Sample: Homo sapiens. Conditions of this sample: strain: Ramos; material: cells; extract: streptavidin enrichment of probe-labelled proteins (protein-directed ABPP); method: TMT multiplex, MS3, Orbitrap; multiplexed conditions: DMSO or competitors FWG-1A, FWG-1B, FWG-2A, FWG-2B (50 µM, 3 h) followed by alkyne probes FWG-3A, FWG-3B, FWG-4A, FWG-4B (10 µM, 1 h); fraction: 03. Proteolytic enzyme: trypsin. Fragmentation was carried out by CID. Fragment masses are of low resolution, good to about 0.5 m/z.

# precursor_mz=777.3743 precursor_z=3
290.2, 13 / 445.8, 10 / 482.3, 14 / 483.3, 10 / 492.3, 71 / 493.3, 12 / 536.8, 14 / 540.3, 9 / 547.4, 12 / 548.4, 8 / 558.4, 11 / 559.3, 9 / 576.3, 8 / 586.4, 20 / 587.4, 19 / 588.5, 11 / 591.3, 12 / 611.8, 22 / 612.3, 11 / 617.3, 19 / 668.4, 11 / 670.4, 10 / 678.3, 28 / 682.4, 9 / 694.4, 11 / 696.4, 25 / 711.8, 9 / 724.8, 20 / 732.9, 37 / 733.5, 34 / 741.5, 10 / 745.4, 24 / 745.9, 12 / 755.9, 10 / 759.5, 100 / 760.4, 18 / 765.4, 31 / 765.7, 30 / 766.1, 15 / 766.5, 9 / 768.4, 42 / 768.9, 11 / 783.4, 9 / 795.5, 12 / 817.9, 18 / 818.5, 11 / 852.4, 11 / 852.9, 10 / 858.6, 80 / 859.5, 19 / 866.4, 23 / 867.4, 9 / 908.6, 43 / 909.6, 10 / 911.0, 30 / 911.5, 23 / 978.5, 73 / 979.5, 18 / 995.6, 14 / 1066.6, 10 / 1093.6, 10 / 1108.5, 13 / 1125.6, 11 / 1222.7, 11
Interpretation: (+304.21)-EIM(+15.99)TLGQENQTSSVSDDR
Posterior probability: 0.99
Monoisotopic mass: 2329.1028 Da
Mass error: -0.8 ppm
From protein: Sentrin-specific protease 5 (SENP5, Q96HI0)
Residues: 393-410
Fragment ions: 290.2 [y2], 492.3 [y4], 493.3 [y4 iso1], 547.4 [b2], 591.3 [y5], 678.3 [y6], 694.4 [b3], 711.8 [y13(2+)], 732.9 [b10(2+)], 759.5 [y14-H2O(2+)], 765.4 [y7], 768.4 [y14(2+)], 783.4 [b11(2+)], 795.5 [b4], 817.9 [b12-H2O(2+)], 866.4 [y8], 867.4 [y8 iso1], 908.6 [b5], 909.6 [b5 iso1], 911.0 [b14-H2O(2+)], 1093.6 [b7], 1108.5 [y10], 1222.7 [b8]